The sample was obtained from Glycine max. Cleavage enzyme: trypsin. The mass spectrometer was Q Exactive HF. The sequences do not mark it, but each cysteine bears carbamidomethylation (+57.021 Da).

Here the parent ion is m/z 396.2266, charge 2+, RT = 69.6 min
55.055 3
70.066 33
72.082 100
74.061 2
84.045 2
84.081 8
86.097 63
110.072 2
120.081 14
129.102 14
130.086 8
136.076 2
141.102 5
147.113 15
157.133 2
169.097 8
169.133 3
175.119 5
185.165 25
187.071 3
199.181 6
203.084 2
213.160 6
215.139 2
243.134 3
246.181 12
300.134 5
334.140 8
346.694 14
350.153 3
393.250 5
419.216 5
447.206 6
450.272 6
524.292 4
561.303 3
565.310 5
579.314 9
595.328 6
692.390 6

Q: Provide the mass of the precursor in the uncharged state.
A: M = (m/z − 1.00728) × 2 = 790.439 Da.

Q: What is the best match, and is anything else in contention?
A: VPAMFVK
Posterior probability: 99%

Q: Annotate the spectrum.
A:
y1: 147.113
y2: 246.181
y3: 393.250
y4: 524.292
y5: 595.328
y6++: 346.694
y1-H2O: 129.102
y1-NH3: 130.086
a2: 169.133
int. PA-CO: 141.102
int. PA: 169.097
int. AM: 203.084
int. AMF: 350.153
int. PAMF: 447.206
immonium P: 70.066
immonium V: 72.082
immonium K-NH3: 84.081
immonium F: 120.081

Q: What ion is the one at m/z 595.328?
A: That peak, m/z 595.328, is y5: the last 5 residues (AMFVK), charge 1+.

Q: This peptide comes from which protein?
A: Nucleoside phosphorylase domain-containing protein (GLYMA_06G005600, I1K708), residues 214 to 220 (shared; other genes: 1).